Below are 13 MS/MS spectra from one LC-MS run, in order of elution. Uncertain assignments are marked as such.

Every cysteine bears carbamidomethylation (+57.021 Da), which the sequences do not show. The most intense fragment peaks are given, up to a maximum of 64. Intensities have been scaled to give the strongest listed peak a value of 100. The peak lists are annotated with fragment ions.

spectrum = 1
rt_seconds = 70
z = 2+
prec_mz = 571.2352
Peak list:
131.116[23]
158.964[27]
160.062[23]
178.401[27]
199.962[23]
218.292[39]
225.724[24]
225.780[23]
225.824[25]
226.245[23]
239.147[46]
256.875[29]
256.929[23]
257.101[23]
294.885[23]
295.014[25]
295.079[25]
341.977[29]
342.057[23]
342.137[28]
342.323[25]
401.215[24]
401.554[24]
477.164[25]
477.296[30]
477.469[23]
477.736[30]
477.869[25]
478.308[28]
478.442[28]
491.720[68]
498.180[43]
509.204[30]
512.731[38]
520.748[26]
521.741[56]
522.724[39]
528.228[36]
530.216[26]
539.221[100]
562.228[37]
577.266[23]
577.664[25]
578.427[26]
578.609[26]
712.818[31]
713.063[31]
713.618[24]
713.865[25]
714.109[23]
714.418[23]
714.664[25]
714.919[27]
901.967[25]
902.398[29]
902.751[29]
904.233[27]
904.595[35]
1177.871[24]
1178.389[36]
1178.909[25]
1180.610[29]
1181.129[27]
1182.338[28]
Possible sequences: unidentified

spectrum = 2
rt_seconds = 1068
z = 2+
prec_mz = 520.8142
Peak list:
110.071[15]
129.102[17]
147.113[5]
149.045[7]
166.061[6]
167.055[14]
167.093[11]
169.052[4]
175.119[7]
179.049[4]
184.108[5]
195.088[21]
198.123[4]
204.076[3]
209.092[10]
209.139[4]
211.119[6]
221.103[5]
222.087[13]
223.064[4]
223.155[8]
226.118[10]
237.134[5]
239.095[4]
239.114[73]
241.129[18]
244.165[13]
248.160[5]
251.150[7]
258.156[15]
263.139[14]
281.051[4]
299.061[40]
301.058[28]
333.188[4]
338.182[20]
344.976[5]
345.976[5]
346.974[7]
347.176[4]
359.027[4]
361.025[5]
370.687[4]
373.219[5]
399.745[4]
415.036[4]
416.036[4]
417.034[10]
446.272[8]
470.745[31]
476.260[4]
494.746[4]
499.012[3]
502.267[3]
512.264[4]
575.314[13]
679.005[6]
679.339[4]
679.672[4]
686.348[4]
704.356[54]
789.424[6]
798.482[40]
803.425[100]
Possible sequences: unassigned
A peptide near this m/z would explain some peaks: THVEELASR (2+), giving y1 175.119, b2 239.114, y3 333.188, b3 338.182, y4 446.272, y5 575.314, y6 704.356, y7 803.425

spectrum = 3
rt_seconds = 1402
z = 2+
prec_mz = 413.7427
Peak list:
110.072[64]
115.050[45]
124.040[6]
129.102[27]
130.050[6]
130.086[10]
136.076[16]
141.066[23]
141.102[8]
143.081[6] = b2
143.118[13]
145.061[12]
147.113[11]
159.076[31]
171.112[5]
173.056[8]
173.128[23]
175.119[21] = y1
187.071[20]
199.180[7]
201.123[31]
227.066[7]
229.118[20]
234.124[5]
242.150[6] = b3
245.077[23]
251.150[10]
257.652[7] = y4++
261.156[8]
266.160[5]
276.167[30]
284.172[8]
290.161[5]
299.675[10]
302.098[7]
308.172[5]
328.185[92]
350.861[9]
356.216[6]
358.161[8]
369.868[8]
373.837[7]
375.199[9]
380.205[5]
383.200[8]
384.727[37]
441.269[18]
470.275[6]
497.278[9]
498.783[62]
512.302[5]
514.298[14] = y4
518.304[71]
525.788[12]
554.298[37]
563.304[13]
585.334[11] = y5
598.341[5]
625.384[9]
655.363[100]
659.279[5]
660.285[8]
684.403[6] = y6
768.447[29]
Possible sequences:
- AAVAPIER, 50%
- something else, 50%

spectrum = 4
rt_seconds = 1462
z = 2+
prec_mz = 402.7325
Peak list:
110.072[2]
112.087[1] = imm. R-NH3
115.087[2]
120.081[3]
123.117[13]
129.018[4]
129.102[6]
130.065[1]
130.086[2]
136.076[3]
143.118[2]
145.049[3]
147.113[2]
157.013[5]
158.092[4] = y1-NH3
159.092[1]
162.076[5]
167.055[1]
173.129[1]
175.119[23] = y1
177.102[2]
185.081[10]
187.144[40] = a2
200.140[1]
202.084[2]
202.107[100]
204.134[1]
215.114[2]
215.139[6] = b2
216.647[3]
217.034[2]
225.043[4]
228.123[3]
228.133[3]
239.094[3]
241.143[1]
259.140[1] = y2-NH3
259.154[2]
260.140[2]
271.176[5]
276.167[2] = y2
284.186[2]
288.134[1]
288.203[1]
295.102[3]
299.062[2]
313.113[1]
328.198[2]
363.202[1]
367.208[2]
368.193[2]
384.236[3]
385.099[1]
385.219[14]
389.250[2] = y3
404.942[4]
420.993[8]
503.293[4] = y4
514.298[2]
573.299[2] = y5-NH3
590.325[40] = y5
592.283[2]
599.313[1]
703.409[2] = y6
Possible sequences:
- TLSNLTR, 95%
Calculated monoisotopic mass: 803.4501 Da | Bonds covered: 6 of 6 | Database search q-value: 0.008 | Taxon: Phaffia rhodozyma

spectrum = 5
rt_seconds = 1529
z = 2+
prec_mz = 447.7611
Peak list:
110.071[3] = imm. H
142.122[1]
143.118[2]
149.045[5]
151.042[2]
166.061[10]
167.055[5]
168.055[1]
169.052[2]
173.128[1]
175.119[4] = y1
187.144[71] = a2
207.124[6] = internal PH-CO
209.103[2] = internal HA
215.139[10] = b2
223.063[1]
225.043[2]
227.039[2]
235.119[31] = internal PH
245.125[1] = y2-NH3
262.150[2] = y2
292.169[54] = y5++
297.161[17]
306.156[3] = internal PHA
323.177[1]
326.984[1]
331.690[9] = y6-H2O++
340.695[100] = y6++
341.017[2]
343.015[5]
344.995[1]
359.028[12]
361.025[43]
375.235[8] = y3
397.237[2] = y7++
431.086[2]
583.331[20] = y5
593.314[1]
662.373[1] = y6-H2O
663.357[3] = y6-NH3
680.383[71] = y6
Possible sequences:
- TLPHALSR, 95%
Calculated monoisotopic mass: 893.5083 Da | Bonds covered: 6 of 7 | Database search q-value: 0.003 | Taxon: Phaffia rhodozyma

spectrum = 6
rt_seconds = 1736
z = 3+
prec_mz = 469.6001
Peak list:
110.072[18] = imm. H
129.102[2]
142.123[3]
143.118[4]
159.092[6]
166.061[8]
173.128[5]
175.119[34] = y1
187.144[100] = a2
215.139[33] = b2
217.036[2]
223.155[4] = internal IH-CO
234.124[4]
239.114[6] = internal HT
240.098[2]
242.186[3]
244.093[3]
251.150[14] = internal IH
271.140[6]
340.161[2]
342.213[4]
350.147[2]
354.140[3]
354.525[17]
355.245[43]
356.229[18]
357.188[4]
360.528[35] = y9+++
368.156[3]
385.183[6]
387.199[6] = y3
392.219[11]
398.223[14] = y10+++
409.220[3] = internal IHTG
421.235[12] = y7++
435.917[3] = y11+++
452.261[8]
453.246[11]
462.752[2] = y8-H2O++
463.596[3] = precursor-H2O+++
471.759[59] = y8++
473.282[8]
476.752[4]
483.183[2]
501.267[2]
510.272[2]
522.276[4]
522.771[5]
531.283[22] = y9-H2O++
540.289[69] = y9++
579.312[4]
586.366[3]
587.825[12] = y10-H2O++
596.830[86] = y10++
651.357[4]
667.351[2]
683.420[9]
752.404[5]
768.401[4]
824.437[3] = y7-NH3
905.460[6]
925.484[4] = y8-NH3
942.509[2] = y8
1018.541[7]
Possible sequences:
- TIIHTGQIRPDR, 95%
Calculated monoisotopic mass: 1405.7790 Da | Bonds covered: 7 of 11 | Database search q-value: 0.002 | Taxon: Phaffia rhodozyma

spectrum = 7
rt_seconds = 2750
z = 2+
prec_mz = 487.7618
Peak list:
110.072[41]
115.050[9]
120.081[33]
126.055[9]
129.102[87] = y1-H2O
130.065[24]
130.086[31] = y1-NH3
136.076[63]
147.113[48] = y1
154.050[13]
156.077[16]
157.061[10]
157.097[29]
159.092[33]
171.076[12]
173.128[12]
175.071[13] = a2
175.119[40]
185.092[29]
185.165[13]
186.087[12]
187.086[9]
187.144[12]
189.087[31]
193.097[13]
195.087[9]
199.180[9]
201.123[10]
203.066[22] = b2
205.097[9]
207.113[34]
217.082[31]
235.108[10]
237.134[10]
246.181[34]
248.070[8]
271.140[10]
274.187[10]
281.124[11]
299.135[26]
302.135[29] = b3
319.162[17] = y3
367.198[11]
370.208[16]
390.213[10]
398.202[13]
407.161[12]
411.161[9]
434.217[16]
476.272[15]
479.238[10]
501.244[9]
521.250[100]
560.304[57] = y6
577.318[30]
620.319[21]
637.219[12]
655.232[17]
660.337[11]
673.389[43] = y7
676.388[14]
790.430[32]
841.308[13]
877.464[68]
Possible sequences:
- SDVIAGLGDK, 80%
- something else, 20%

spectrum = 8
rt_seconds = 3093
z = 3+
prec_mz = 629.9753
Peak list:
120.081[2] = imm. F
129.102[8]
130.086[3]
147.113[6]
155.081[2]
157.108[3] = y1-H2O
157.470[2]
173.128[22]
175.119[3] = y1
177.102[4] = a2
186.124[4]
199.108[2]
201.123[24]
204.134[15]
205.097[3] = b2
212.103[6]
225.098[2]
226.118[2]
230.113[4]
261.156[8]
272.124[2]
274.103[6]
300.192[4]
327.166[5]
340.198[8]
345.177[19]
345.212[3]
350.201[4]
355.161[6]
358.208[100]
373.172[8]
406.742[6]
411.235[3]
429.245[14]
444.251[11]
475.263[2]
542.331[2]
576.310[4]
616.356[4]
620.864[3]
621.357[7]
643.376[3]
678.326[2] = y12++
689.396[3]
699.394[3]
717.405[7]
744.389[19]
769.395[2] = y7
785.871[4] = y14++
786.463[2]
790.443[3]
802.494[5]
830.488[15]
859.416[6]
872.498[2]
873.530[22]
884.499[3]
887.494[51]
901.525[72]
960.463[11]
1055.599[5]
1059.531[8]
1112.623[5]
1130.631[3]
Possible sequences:
- GFLSQGQYTHSAADIHR, 55%
- something else, 45%
Apparently also in the isolation window: RFVNVTLAPGGK (2+), giving y1 147.113, y2 204.134, y3 261.156, y4 358.208, y5 429.245, y6 542.331, b5 616.356, y7 643.376, b6 717.405, b7 830.488, b8 901.525, b10 1055.599, b11 1112.623

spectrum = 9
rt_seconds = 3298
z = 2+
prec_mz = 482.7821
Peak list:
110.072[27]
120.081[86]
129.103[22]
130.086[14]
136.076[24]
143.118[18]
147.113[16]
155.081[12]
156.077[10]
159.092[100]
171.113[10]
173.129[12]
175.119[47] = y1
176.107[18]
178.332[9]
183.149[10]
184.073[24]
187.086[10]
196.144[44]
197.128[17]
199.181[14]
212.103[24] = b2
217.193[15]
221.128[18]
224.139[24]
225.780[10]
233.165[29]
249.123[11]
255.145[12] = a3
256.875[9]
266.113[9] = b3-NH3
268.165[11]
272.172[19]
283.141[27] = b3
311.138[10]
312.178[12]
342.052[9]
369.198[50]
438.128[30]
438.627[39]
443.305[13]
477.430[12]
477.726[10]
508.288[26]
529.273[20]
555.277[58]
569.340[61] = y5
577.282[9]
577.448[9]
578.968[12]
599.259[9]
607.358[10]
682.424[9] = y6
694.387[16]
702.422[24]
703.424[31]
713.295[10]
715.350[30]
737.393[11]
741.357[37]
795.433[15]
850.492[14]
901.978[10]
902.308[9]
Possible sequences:
- NPALPSPLR, 60%
- something else, 40%

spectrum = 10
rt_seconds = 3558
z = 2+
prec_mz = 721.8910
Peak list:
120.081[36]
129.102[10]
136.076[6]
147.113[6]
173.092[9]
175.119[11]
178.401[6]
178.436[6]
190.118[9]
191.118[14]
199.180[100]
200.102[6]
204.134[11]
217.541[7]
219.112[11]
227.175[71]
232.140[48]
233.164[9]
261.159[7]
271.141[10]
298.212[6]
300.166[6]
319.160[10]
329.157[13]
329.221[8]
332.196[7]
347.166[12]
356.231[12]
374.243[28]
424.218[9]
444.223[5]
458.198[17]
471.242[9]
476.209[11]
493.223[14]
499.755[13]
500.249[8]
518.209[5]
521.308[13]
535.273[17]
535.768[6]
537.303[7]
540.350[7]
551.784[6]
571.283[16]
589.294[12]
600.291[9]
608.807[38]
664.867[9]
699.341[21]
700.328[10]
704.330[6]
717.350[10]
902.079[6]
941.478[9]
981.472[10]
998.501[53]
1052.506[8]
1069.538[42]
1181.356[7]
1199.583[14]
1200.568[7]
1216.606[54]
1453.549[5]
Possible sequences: not identified

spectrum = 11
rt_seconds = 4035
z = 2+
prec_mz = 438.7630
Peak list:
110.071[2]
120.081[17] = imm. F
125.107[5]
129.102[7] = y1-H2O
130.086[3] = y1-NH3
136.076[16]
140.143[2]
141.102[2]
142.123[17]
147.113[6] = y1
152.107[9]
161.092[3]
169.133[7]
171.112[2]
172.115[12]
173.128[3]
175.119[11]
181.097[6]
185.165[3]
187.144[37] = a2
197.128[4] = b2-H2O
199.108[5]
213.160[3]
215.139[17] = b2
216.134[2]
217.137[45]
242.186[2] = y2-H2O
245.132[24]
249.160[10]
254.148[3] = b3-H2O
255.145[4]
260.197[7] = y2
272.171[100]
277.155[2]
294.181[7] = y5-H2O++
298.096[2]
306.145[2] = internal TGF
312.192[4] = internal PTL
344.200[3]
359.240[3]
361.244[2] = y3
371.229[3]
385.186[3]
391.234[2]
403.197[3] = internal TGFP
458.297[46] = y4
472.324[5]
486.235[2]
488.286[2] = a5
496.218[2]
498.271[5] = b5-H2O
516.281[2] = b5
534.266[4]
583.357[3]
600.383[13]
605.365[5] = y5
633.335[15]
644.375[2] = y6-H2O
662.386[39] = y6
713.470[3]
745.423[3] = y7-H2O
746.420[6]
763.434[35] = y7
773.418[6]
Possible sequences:
- LTGFPTLK, 99%
Calculated monoisotopic mass: 875.5117 Da | Bonds covered: 7 of 7 | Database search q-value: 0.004 | Taxon: Phaffia rhodozyma
Apparently also in the isolation window: MLVFDPR (2+), giving y1 175.119, b2 245.132, y2 272.171, b3 344.200, y4 534.266, y5 633.335, y6 746.420

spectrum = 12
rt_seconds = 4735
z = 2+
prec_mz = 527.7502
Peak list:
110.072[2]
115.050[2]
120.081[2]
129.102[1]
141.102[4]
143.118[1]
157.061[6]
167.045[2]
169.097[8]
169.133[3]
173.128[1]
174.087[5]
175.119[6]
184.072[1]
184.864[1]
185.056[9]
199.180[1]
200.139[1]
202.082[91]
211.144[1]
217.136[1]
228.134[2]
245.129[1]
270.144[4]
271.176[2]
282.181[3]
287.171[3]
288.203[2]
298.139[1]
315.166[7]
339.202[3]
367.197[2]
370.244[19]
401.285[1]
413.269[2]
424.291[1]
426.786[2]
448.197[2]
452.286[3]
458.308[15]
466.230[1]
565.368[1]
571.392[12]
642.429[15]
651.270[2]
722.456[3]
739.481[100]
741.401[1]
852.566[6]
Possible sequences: unassigned
A peptide near this m/z would explain some peaks: SNLPAIGIIR (2+), giving y1 175.119, b2 202.082, y2 288.203, b3 315.166, y3 401.285, y4 458.308, y5 571.392, y6 642.429, y7 739.481, y8 852.566

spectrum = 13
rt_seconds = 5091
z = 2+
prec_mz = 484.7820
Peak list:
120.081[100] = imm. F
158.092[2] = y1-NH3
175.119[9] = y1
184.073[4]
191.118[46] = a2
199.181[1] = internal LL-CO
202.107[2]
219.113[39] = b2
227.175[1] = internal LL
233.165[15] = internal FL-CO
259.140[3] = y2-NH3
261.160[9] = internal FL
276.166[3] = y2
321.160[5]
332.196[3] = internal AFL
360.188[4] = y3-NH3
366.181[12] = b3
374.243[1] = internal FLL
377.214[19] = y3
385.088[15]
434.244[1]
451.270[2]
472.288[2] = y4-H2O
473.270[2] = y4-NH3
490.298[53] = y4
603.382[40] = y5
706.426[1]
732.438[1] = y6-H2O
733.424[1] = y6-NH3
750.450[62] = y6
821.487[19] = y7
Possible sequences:
- FAFLLTTR, 99%
Calculated monoisotopic mass: 967.5491 Da | Bonds covered: 7 of 7 | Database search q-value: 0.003 | Taxon: Phaffia rhodozyma

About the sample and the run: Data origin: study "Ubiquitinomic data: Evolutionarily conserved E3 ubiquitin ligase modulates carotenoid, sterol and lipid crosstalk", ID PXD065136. The sample was taken from Phaffia rhodozyma. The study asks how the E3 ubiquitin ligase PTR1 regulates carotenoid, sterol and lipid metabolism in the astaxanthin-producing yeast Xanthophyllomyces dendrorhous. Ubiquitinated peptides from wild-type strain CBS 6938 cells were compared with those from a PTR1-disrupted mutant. The peptides result from digestion with trypsin. Fragmentation: HCD; instrument: Q Exactive HF-X.